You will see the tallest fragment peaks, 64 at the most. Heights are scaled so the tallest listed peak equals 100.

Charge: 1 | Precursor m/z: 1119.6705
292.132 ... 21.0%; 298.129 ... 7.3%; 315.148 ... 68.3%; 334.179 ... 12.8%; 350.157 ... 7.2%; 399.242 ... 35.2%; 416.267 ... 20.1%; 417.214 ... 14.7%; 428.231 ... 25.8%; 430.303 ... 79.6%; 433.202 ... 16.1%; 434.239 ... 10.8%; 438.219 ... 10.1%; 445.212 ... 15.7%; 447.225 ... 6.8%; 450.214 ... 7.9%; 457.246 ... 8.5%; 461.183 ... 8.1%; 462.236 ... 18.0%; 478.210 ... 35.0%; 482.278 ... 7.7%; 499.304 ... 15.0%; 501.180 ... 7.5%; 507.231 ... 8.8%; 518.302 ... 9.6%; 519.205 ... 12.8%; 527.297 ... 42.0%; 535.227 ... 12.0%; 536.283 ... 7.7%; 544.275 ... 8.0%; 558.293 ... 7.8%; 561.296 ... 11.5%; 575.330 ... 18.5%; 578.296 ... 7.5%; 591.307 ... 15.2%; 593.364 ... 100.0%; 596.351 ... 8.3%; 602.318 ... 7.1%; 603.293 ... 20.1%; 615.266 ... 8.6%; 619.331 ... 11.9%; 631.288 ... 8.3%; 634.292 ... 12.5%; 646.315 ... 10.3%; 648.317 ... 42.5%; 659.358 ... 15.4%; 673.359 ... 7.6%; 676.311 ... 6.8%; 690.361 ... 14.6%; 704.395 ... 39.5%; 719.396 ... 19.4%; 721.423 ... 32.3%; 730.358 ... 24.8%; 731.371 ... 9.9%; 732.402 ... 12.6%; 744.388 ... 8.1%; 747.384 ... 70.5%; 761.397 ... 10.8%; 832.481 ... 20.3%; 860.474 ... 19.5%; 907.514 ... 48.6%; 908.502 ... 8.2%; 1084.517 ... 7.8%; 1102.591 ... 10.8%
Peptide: VIWQYGLLK
Reliability: 0.99
Chemical formula: C56H86N12O12; Calculated monoisotopic mass: 1118.6488 Da; Intensity explained: 62%; Organism: Homo sapiens; Order not fixed by the main ion series: V1-I2, L8-K9
Marked peaks:
ion	m/z
internal QY	292.132
internal WQ	315.148
internal YGL	334.179
b3	399.242
internal IWQ	428.231
y4	430.303
internal QYGL	462.236
internal WQY	478.210
a4	499.304
b4	527.297
internal WQYG	535.227
y5	593.364
b5	690.361
y6-NH3	704.395
a6	719.396
y6	721.423
b6-NH3	730.358
b6-NH3 isotope	731.371
b6	747.384
a7	832.481
b7	860.474
y7	907.514
y7 isotope	908.502

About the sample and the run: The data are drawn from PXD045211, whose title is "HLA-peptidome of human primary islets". Source organism: Homo sapiens. Experimental condition: material: pancreatic islets; clinical group: non-diabetic donor; treatment: none (untreated); extract: HLA class I-bound peptides (W6/32 immunoprecipitation). Note that the peptides were measured with no protease digestion. Recorded on timsTOF SCP.